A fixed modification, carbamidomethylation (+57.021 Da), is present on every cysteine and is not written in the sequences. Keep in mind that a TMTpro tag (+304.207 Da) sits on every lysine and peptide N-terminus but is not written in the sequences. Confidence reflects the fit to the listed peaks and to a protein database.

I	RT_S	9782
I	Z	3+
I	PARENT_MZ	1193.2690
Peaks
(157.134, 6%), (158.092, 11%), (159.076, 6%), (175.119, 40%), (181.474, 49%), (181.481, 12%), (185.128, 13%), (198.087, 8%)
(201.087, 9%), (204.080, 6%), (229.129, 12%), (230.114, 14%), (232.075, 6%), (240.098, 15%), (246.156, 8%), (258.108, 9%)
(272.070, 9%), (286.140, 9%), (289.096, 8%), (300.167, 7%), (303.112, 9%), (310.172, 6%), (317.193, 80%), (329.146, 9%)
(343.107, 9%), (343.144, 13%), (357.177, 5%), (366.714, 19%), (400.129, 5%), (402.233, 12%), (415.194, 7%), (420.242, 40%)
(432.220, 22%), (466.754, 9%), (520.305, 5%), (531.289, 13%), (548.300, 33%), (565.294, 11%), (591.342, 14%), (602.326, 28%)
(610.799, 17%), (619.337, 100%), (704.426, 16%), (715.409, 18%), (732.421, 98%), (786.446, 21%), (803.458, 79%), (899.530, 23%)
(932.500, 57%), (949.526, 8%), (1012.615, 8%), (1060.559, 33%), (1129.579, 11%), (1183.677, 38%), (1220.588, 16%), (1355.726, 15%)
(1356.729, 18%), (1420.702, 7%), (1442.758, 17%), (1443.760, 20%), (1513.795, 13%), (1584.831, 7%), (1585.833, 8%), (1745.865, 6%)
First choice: DQALAEQCLSALTQCAASGDGNILALAVDAAR (prob. 0.99)
Calculated mass: 3576.7837 Da | Intensity explained: 84% | Cleavages seen: 24 of 31 | Precursor neutral mass: 3576.785 Da | Stretches of unproven order: L9-S10, A11-C15, G19-D20, G21-N22
Fragment assignments: int. AL-28 (157.134), y1-17 (158.092), int. SA (159.076), y1 (175.119), int. AL (185.128), int. AE (201.087), int. CA-28 (204.080), y2-17 (229.129), int. TQ (230.114), int. CA (232.075), int. EQ-18 (240.098), y2 (246.156), int. EQ (258.108), int. AVD (286.140), int. QC (289.096), y3-17 (300.167), int. CAA (303.112), y3 (317.193), int. AEQ (329.146), int. AVDA (357.177), y4-17 (415.194), b1 (420.242), y4 (432.220), a2 (520.305), y5 (531.289), b2 (548.300), a3 (591.342), y6 (602.326), b3 (619.337), a4 (704.426), y7 (715.409), b4 (732.421), y8 (786.446), b5 (803.458), y9 (899.530), b6 (932.500), y10 (1012.615), b7 (1060.559), y12 (1183.677), b8 (1220.588), y14 (1355.726), y14 M+1 (1356.729), b10 (1420.702), y15 (1442.758), y15 M+1 (1443.760), y16 (1513.795), y17 (1584.831), y17 M+1 (1585.833)

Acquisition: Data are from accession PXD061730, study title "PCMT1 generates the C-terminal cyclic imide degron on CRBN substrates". Species listed for the study: Homo sapiens and Mus musculus. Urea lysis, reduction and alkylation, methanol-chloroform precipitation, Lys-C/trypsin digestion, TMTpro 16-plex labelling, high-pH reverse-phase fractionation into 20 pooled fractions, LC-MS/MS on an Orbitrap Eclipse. Recorded for this sample: run type: fraction series; material: hippocampus; tmt channels: wild type and Crbn knockout mice (4 each); fraction: 14. For digestion, trypsin was used. Tandem mass spectra were obtained on Orbitrap Eclipse by means of HCD fragmentation.